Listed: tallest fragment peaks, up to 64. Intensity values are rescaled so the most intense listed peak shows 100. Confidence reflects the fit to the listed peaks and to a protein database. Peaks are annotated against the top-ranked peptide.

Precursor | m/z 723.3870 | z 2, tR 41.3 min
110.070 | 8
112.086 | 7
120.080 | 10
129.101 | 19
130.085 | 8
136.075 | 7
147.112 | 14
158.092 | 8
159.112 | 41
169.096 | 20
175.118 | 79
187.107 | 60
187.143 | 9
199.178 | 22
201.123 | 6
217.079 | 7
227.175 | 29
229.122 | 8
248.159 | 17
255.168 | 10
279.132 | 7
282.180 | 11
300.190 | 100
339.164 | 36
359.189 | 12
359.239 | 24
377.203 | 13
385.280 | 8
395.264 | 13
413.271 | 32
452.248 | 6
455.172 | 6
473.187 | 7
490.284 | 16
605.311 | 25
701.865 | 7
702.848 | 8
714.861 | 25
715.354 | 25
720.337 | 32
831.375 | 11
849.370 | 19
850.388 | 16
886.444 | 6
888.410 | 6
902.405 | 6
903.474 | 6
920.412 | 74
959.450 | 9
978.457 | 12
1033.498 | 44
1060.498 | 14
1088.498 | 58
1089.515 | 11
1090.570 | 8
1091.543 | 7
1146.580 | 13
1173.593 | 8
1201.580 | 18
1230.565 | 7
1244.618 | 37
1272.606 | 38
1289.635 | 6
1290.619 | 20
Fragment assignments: 147.112 [y1], 248.159 [y2], 377.203 [y3], 490.284 [y4], 605.311 [y5], 720.337 [y6], 920.412 [y8], 1033.498 [y9], 1146.580 [y10], 187.107 [b2], 300.190 [b3], 413.271 [b4], 129.101 [y1-H2O], 130.085 [y1-NH3], 359.189 [y3-H2O], 831.375 [y7-H2O], 902.405 [y8-H2O], 169.096 [b2-H2O], 282.180 [b3-H2O], 395.264 [b4-H2O], 159.112 [a2], 385.280 [a4], 199.178 [internal LL-CO], 227.175 [internal LL], 473.187 [internal EN[+0.9840]DI]
Best match: SVLLIAEN[+0.9840]DIETK
How sure: firm
Mods: deamidation on N8
Cleavages seen: 10 of 12
Observed mass: 1444.759 Da
Order not shown by the fragments: S1-V2, A6-E7

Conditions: Protein digestion was performed with trypsin. Which instrument and fragmentation? Orbitrap Exploris 480 and HCD.